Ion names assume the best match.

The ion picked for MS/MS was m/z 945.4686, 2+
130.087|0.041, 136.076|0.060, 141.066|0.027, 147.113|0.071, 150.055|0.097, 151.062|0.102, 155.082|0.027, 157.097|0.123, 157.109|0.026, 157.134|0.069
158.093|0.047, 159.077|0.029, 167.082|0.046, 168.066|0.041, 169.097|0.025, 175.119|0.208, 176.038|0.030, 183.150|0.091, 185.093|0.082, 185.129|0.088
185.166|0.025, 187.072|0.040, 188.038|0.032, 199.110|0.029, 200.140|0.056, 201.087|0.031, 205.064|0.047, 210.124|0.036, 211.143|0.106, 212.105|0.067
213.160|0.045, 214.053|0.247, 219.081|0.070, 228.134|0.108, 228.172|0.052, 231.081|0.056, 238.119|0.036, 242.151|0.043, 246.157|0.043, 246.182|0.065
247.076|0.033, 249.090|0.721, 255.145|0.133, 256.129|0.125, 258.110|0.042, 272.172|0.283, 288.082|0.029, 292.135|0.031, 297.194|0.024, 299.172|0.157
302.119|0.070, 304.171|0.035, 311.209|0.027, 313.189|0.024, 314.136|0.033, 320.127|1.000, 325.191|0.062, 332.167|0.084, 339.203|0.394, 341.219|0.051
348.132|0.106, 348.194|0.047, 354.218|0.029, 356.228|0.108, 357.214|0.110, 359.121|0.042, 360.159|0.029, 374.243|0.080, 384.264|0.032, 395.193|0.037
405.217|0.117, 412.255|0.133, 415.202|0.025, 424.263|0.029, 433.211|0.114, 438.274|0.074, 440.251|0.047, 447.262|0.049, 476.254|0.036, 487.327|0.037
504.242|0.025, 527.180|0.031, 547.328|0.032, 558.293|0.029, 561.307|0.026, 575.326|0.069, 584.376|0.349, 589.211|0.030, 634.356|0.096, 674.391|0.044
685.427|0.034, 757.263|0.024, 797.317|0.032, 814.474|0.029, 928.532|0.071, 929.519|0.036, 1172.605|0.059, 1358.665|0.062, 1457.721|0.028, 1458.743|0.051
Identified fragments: y1 147.113, y2 246.182, y3 374.243, y4 487.327, y5 584.376, y6 685.427, y7 814.474, y13 1358.665, y14 1457.721, b2 249.090, b3 320.127, b4 433.211, y1-NH3 130.087, y2-H2O 228.172, y3-NH3 357.214, b2-CH4SO 185.093, b2-H2O 231.081, b3-CH4SO 256.129, b3-H2O 302.119, b4-H2O 415.202, a3 292.135, a4 405.217, internal GEA 258.110, internal GDD 288.082, internal M[+15.9949]AL 332.167, internal PLQ 339.203, internal LQV 341.219, internal AGDD 359.121, internal PLQV 438.274, internal TPLQ 440.251
Sequences that fit:
* TM[+15.9949]ALVGEAGDDETPLQVK, 99%
Modifications: oxidation on M2 | Error: +7.3 ppm | Intensity explained: 49% | Backbone bonds with an ion: 11 of 17 | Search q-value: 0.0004 | Organism: Chlamydomonas reinhardtii | Stretches of unproven order: T1-M2, G6-D11

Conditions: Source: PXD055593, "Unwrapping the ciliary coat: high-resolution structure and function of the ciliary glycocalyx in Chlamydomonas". The biological source of the sample is Chlamydomonas reinhardtii. Proteolysis: trypsin. MS2 spectra: HCD, acquired on Q Exactive HF.